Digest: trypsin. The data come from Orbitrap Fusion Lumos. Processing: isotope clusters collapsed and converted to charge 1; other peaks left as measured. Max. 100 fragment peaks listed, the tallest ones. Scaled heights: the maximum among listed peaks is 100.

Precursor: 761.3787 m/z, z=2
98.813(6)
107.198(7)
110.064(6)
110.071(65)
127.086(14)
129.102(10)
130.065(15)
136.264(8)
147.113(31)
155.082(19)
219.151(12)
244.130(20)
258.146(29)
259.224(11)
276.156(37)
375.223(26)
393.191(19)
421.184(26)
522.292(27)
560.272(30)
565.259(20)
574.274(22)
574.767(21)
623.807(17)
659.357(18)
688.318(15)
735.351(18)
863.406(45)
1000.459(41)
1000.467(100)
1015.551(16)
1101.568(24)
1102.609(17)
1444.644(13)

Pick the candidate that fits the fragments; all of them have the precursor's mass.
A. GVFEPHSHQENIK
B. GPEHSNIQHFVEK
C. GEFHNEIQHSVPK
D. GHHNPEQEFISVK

B, GPEHSNIQHFVEK.

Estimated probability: 99%
Labelled peaks: 110.071 is imm H; 127.086 is a2; 129.102 is y1-18; 147.113 is y1; 155.082 is b2; 258.146 is y2-18; 276.156 is y2; 375.223 is y3; 393.191 is a4; 421.184 is b4; 522.292 is y4; 565.259 is b10-18^2; 574.274 is b10^2; 623.807 is b11^2; 659.357 is y5; 688.318 is b12^2; 735.351 is b7; 863.406 is b8; 1000.459 is b9; 1101.568 is y9